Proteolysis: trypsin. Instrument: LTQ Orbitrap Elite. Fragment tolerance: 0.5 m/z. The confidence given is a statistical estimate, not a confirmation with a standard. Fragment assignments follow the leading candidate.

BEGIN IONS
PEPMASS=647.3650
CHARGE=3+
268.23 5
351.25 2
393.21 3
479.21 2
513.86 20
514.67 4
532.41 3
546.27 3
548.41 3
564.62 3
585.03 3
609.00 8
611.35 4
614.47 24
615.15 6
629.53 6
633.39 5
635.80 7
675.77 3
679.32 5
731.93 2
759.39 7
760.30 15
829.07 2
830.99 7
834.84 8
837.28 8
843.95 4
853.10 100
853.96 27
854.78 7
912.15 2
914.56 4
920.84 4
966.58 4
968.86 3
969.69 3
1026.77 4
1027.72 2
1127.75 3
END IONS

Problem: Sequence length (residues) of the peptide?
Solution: The peptide is 17 residues long.

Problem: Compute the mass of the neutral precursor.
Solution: Using (m/z − 1.00728) × 3, the mass is 1939.073 Da.

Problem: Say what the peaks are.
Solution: y2 268.23, y9 1026.77, y9++ 513.86, y10 1127.75, y10++ 564.62, y13++ 760.30, y15++ 853.10, b8 914.56, b15++ 837.28, y9 13C 1027.72

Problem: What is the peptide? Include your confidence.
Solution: VK[+8.0142]GEYEVTPPK[+8.0142]LEGELK[+8.0142]
Estimated confidence: 99%

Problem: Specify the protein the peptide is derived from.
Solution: AHNAK nucleoprotein (Ahnak, E9Q616), residues 712 to 728.

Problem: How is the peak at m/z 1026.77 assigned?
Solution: Assignment for m/z 1026.77: y9, i.e. the last 9 residues (PPKLEGELK), charge 1+.

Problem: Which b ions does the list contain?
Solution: b8 and b15.